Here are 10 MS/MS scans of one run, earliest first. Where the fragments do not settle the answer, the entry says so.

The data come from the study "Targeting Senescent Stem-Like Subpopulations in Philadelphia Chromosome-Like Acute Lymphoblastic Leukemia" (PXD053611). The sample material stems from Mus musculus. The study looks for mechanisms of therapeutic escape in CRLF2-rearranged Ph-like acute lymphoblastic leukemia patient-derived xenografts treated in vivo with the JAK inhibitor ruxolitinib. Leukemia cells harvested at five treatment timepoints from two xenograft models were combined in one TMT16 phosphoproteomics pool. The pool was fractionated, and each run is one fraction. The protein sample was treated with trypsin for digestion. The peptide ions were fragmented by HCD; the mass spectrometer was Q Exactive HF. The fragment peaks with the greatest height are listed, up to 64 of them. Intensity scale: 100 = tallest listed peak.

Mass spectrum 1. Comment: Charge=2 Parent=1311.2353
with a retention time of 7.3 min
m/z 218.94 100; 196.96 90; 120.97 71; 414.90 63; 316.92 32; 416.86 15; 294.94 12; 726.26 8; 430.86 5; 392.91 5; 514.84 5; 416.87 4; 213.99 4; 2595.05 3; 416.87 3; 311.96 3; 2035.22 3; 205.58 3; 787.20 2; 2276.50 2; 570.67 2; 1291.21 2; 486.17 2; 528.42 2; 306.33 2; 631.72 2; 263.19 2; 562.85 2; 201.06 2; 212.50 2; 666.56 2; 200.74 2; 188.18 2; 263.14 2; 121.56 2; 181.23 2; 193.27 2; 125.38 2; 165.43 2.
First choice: no peptide assigned

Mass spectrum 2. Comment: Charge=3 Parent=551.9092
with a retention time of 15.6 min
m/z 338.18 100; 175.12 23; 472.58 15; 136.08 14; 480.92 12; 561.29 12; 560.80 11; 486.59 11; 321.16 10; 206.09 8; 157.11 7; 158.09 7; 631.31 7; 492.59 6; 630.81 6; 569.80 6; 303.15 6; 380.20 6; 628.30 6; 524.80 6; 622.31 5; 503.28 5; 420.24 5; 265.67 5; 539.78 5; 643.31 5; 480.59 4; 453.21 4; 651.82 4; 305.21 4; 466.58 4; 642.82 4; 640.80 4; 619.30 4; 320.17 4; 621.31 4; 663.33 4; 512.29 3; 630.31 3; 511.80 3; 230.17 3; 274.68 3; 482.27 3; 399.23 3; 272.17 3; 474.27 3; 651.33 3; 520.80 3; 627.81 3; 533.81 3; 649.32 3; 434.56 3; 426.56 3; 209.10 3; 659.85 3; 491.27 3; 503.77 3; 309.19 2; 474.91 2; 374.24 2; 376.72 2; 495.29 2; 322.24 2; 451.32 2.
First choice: [TMTpro]-S[Phospho]RSY[Phospho]SRDYR (very low, 35%); else [TMTpro]-S[Phospho]RSYS[Phospho]RDYR (very low, 35%); else [TMTpro]-S[Phospho]RS[Phospho]YSRDYR (very low, 10%); else [TMTpro]-SRS[Phospho]Y[Phospho]SRDYR (very low, 10%)
The peaks do not settle the modification site.
Organism: Mus musculus
Explained peaks for the leading candidate:
175.12 y1
338.18 y2
453.21 y3
628.30 b2
157.11 y1-H2O
158.09 y1-NH3
320.17 y2-H2O
321.16 y2-NH3
265.67 b2-H3PO4 2+
309.19 b3-H3PO4 2+
136.08 Y immonium
305.21 intact tag

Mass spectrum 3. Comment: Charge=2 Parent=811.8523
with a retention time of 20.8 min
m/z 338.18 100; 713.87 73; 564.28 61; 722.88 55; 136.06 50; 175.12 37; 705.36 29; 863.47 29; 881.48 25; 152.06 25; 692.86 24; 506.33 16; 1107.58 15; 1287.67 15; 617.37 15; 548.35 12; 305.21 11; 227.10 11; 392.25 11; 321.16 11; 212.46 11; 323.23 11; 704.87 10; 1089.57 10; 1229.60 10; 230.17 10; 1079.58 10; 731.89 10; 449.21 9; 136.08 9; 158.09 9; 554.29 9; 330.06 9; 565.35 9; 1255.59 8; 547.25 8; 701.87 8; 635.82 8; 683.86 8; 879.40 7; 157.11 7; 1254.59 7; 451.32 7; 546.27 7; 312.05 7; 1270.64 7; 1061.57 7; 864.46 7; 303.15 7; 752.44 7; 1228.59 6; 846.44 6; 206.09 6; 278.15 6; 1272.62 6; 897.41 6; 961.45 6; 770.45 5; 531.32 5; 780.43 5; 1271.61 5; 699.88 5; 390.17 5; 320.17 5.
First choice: [TMTpro]-SRS[Phospho]YT[Phospho]PEYR (fairly high, 90%); else [TMTpro]-SRSY[Phospho]T[Phospho]PEYR (very low, 5%)
The peaks do not settle the modification site.
Molecular formula: C58[13C]7H102N16[15N]2O26P2
Calculated monoisotopic mass: 1621.6863 Da
Organism: Mus musculus
Explained peaks for the leading candidate:
175.12 y1
338.18 y2
564.28 y4
392.25 b1
548.35 b2
157.11 y1-H2O
158.09 y1-NH3
320.17 y2-H2O
321.16 y2-NH3
449.21 y3-H2O
546.27 y4-H2O
547.25 y4-NH3
531.32 b2-NH3
617.37 b3-H3PO4
780.43 b4-H3PO4
961.45 b5-H3PO4
390.17 internal PEY
136.08 Y immonium
305.21 intact tag

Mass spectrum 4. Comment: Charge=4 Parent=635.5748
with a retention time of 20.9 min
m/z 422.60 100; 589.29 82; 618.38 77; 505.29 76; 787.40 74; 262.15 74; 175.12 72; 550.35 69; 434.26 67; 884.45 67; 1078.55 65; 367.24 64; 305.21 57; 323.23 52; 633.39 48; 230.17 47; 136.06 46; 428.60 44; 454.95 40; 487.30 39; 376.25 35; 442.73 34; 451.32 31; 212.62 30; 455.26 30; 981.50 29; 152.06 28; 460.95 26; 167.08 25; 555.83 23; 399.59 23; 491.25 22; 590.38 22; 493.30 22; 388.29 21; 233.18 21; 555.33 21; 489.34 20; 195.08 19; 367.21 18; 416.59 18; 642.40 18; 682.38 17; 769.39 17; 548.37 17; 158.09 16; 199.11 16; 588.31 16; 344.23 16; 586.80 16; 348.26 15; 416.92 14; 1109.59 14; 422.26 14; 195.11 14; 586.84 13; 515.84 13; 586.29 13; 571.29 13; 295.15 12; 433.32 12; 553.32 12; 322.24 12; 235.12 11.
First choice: unknown

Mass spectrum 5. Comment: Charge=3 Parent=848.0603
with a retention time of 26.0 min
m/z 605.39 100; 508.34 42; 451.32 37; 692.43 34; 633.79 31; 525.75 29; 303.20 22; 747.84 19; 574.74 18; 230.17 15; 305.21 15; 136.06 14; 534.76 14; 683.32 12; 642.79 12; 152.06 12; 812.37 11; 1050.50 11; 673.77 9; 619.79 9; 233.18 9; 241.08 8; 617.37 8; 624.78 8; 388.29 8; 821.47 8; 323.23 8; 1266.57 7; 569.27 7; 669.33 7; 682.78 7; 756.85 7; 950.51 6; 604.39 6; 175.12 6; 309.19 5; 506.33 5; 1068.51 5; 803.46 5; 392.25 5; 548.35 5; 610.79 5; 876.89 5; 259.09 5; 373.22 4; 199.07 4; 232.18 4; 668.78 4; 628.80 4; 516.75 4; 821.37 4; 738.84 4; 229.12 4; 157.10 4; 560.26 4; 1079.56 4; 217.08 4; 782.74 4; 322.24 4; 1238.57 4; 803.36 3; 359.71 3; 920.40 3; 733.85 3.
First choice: [TMTpro]-GRDSQDSSEAHRQEAS[Phospho]ELR (very low, 35%); else [TMTpro]-GRDSQDSS[Phospho]EAHRQEASELR (very low, 5%); else something unlisted (low, 60%)
The peaks do not settle the modification site.
Explained peaks for the leading candidate:
175.12 y1
1050.50 b7
525.75 b7 2+
569.27 b8 2+
1266.57 b9
633.79 b9 2+
516.75 b7-H2O 2+
560.26 b8-H2O 2+
624.78 b9-H2O 2+
1238.57 a9

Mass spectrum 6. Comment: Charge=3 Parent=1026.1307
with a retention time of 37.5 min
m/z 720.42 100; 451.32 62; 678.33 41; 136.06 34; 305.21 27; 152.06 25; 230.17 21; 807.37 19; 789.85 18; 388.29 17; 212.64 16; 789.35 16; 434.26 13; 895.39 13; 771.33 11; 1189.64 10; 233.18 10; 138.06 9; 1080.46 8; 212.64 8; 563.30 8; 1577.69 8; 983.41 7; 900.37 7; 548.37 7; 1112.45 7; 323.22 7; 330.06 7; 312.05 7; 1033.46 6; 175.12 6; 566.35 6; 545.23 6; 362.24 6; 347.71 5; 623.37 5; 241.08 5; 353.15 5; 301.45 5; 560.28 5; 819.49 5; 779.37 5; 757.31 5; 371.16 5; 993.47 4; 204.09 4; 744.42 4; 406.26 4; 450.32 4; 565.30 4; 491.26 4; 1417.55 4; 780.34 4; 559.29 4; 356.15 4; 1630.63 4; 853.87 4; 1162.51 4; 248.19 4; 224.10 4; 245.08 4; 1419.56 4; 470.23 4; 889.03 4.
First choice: none found

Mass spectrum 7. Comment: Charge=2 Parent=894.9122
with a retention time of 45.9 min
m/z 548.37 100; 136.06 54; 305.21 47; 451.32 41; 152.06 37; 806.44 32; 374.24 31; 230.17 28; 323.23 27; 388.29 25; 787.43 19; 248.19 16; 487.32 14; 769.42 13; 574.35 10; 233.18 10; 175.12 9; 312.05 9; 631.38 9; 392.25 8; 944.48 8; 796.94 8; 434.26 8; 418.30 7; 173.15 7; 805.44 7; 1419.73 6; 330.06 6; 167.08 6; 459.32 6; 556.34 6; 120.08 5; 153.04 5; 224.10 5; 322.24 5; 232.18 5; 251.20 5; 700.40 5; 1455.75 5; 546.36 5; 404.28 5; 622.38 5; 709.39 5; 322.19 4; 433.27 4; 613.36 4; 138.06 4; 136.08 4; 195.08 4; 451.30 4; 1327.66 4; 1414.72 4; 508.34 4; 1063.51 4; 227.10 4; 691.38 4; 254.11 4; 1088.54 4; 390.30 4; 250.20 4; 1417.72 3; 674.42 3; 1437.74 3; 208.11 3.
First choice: [+304.2071]-SLS[+79.9663]GSS[+79.9663]PC[+58.0055]PK[+304.2071] (low, 55%); else [+304.2071]-S[+79.9663]LSGSS[+79.9663]PC[+58.0055]PK[+304.2071] (very low, 20%); else [+304.2071]-SLS[+79.9663]GS[+79.9663]SPC[+58.0055]PK[+304.2071] (very low, 10%); else [+304.2071]-S[+79.9663]LSGS[+79.9663]SPC[+58.0055]PK[+304.2071] (very low, 5%); else something unlisted (very low, 10%)
The peaks do not settle the modification site.
Organism: Mus musculus
Explained peaks for the leading candidate:
451.32 y1
548.37 y2
709.39 y3
806.44 y4
392.25 b1
691.38 y3-H2O
487.32 b2-H2O
574.35 b3-H3PO4
631.38 b4-H3PO4
305.21 intact tag

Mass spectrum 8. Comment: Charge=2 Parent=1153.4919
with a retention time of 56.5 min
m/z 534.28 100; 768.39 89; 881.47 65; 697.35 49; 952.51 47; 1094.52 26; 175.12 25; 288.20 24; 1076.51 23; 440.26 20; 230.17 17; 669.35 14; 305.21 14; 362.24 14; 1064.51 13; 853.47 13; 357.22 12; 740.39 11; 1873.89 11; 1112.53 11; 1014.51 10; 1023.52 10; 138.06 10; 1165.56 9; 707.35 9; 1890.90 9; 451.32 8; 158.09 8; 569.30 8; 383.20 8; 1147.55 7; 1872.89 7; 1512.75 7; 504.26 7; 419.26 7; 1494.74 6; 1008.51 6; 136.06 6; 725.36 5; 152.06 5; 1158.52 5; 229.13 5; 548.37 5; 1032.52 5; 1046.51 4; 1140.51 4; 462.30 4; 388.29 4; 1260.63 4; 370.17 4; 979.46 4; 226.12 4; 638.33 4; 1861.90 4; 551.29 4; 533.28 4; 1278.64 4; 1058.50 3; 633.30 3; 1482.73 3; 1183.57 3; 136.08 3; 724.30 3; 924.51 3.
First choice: [TMTpro]-GGDYALAPGS[Phospho]QSSEM[Oxidation]S[Phospho]LR (low, 45%); else [TMTpro]-GGDYALAPGSQSS[Phospho]EM[Oxidation]S[Phospho]LR (very low, 30%); else [TMTpro]-GGDYALAPGSQS[Phospho]SEM[Oxidation]S[Phospho]LR (very low, 25%)
The peaks do not settle the modification site.
Explained peaks for the leading candidate:
175.12 y1
288.20 y2
362.24 b1
419.26 b2
534.28 b3
697.35 b4
768.39 b5
881.47 b6
952.51 b7
158.09 y1-NH3
357.22 y3-H3PO4
504.26 y4-H3PO4
633.30 y5-H3PO4
669.35 a4
740.39 a5
853.47 a6
924.51 a7
226.12 internal APG
136.08 Y immonium
305.21 intact tag

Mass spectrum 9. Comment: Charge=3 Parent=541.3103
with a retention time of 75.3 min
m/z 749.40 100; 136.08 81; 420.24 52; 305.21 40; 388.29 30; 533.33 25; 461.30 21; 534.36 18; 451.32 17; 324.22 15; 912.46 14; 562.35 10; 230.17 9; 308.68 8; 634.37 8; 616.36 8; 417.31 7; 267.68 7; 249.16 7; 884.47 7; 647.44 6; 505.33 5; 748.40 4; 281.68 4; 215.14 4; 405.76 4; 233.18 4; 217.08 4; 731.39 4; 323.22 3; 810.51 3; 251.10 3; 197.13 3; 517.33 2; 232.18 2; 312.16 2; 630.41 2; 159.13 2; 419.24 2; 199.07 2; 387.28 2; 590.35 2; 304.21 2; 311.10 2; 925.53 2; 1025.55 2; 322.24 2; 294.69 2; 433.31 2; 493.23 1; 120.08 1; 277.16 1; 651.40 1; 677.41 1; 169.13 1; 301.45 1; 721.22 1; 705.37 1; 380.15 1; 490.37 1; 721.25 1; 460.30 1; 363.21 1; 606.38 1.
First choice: unassigned

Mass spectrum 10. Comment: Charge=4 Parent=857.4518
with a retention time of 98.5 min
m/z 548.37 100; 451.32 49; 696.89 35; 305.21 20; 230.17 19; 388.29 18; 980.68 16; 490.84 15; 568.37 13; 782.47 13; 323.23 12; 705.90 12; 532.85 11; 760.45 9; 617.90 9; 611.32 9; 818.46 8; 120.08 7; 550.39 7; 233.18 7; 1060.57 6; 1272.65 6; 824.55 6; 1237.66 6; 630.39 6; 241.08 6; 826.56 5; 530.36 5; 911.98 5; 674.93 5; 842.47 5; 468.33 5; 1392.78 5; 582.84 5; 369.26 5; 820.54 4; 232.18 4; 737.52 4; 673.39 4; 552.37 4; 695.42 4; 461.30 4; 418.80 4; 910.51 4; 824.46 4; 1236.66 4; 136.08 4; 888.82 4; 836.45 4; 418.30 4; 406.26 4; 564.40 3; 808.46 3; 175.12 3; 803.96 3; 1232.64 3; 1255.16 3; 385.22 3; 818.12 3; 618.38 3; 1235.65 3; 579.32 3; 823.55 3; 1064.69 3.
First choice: [+304.2071]-K[+304.2071]VVVQEGLC[+58.0055]VLVPC[+58.0055]NFS[+79.9663]Y[+79.9663]LK[+304.2071] (very low, 30%); else something unlisted (medium, 70%)
Explained peaks:
451.32 y1
564.40 y2
737.52 b1
369.26 b1 2+
418.80 b2 2+
468.33 b3 2+
674.93 b7 2+
120.08 F immonium
136.08 Y immonium
305.21 intact tag